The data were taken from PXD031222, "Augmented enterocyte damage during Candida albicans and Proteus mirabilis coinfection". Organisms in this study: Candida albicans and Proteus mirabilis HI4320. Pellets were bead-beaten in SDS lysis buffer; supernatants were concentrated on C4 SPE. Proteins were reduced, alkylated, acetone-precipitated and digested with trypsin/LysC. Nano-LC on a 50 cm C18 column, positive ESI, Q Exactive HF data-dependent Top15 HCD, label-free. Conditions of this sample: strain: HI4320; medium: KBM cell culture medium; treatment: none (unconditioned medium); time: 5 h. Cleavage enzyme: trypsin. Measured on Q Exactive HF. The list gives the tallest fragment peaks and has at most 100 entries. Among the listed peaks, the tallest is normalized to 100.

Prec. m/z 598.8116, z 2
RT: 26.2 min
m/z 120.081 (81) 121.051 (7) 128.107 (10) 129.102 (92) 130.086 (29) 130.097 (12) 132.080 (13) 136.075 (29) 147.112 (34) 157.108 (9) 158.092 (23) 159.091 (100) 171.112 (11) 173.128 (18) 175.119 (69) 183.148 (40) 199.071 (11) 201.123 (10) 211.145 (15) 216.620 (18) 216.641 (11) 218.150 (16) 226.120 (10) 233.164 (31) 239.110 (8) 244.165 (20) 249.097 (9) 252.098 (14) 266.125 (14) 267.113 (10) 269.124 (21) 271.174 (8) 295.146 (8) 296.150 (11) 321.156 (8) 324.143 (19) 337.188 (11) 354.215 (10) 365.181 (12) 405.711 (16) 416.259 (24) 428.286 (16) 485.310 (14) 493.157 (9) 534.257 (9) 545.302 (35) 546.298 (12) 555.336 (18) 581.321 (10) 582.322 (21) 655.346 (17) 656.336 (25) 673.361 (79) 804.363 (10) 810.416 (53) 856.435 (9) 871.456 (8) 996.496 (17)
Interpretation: VTWHQEGALR, 0.99
Bonds covered: 6 of 9 | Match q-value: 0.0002 | Protein match: Fimbrial chaperone (PMI0535, B4EV67) | Observed mass: 1195.609 Da | Order not fixed by the main ion series: V1-T2, G7-L9
Fragment annotation: 175.119 y1 | 416.259 y4 | 545.302 y5 | 673.361 y6 | 337.188 y6++ | 810.416 y7 | 405.711 y7++ | 996.496 y8 | 201.123 b2 | 157.108 y1-H2O | 158.092 y1-NH3 | 271.174 y2-NH3 | 655.346 y6-H2O | 656.336 y6-NH3 | 173.128 a2 | 159.091 imm. W